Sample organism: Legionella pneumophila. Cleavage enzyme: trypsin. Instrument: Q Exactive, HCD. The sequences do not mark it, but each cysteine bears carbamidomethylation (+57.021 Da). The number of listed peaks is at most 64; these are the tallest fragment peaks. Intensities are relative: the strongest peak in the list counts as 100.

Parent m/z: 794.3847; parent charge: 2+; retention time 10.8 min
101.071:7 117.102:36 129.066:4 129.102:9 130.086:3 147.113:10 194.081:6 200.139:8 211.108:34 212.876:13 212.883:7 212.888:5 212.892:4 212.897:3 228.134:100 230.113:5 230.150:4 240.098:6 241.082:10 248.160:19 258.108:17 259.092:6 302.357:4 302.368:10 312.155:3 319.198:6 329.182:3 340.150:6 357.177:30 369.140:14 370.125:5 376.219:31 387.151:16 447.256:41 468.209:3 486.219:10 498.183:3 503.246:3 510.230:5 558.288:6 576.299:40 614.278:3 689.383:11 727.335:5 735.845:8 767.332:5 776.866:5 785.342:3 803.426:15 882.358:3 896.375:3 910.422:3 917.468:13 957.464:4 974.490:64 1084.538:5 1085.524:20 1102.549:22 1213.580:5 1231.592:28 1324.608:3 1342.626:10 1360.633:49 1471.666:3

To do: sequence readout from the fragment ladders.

The precursor, m/z 794.3847 with charge state 2+, has neutral mass 1586.755 Da.

y series from the C-terminal end, starting value H2O + H+ (19.018):
y1 147.113: +128.095 = K
y2 248.160: +101.047 = T
y3 319.198: +71.038 = A
y4 376.219: +57.021 = G
y5 447.256: +71.037 = A
y6 576.299: +129.043 = E
y7 689.383: +113.084 = L/I
y8 803.426: +114.043 = N
y9 917.468: +114.042 = N
y10 974.490: +57.022 = G
y11 1102.549: +128.059 = Q
y12 1231.592: +129.043 = E
y13 1360.633: +129.041 = E
From the final y ion to the whole peptide (MH+): 227.13 = perhaps A + R, or L/I + N, or Q + V (order unknown)

b ions in order from the N-terminus, measured from a proton (1.007):
b2 228.134: +227.127 = perhaps A + R, or L/I + N, or Q + V (order unknown)
b3 357.177: +129.043 = E
b4 486.219: +129.042 = E
b5 614.278: +128.059 = Q
b7 785.342: +171.064 = perhaps G + N (order unknown)

Result: <227.127>EEQGNNLEAGATK, incomplete where a mass is shown. L is written for L/I.

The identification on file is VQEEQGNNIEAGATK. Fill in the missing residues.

VQ weighs 227.127, for the gap of 227.127.
Its calculated mass is 1586.754 Da, and the precursor gives 1586.755.

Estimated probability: 0.99
Labelled peaks:
101.071 → Q immonium
129.066 → internal AG
129.102 → y1-18
130.086 → y1-17
147.113 → y1
200.139 → a2
211.108 → b2-17
228.134 → b2
230.113 → internal GAT
230.150 → y2-18
240.098 → internal QE-18
241.082 → internal EE-18
248.160 → y2
258.108 → internal QE
259.092 → internal EE
319.198 → y3
329.182 → a3
340.150 → b3-17
357.177 → b3
369.140 → internal QEE-18
376.219 → y4
387.151 → internal QEE
447.256 → y5
468.209 → b4-18
486.219 → b4
558.288 → y6-18
576.299 → y6
614.278 → b5
689.383 → y7
735.845 → y14-18^2
767.332 → b7-18
785.342 → b7
803.426 → y8
882.358 → b8-17
917.468 → y9
957.464 → y10-17
974.490 → y10
1084.538 → y11-18
1085.524 → y11-17
1102.549 → y11
1213.580 → y12-18
1231.592 → y12
1342.626 → y13-18
1360.633 → y13
1471.666 → y14-17